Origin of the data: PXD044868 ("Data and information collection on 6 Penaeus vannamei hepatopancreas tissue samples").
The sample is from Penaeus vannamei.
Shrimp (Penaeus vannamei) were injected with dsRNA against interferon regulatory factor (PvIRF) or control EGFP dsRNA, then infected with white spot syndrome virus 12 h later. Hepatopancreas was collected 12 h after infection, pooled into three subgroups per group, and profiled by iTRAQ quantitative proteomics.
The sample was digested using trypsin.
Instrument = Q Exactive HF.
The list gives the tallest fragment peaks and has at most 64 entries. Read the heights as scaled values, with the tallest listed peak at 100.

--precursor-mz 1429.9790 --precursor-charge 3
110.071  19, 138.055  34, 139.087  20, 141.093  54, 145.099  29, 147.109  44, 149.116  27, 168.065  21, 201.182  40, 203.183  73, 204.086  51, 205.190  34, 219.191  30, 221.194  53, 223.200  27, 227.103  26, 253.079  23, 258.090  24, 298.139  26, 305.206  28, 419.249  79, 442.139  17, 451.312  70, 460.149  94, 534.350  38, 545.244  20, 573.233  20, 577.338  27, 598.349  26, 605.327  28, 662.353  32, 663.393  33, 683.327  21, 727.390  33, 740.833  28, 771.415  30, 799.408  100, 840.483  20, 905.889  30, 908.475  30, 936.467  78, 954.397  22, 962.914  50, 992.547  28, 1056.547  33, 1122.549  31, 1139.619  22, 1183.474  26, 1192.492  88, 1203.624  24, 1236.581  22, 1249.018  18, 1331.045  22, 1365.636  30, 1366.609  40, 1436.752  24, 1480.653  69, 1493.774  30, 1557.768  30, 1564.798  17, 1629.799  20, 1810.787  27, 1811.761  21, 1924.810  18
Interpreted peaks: 451.312 (y1) | 598.349 (y2) | 727.390 (y3) | 840.483 (y4) | 1056.547 (y6) | 1203.624 (y7) | 1557.768 (y11) | 419.249 (b1) | 605.327 (b2) | 662.353 (b3) | 799.408 (b4) | 936.467 (b5) | 1122.549 (b6) | 1236.581 (b7) | 1365.636 (b8) | 683.327 (b8^2) | 1480.653 (b9) | 740.833 (b9^2) | 1810.787 (b13) | 905.889 (b13^2) | 1924.810 (b14) | 962.914 (b14^2) | 1192.492 (b18^2) | 1249.018 (b19^2) | 534.350 (y2-64) | 663.393 (y3-64) | 992.547 (y6-64) | 1139.619 (y7-64) | 1436.752 (y10-64) | 1493.774 (y11-64) | 1564.798 (y12-64) | 954.397 (b14-17^2) | 1183.474 (b18-18^2) | 577.338 (a2) | 771.415 (a4) | 908.475 (a5) | 227.103 (int. PE) | 258.090 (int. PC[Carbamidomethyl]) | 298.139 (int. PEA) | 460.149 (int. PC[Carbamidomethyl]SD) | 573.233 (int. PC[Carbamidomethyl]SDI) | 110.071 (imm(H))
Top candidate: [iTRAQ8plex]-NWGHHWNEN[Deamidated]GASDNPC[Carbamidomethyl]SDIYAGPEAFSEIEM[Oxidation]K[iTRAQ8plex] (very high)
Molecular formula: C172[13C]14H267N49[15N]2O62S2
Error: -0.2 ppm
Neutral mass: 4286.915 Da
Order taken from the database: G10-D13, P15-D18, Y20-A21, G22-A25, S27-E28